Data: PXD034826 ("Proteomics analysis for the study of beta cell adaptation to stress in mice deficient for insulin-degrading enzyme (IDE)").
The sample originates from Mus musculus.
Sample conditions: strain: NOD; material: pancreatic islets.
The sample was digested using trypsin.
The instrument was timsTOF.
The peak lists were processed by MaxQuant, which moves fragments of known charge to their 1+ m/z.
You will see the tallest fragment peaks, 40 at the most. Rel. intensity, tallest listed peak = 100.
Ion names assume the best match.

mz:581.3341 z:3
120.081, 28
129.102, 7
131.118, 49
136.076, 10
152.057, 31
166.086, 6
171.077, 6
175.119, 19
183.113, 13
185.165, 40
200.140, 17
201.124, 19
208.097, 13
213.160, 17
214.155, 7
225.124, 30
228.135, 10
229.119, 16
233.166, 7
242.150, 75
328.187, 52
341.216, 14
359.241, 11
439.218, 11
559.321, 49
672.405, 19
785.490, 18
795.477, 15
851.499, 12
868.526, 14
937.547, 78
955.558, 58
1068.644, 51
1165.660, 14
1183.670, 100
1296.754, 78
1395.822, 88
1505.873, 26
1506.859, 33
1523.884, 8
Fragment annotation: no ion series assigned
Candidates, best first: unidentified
Neutral mass: 1740.980 Da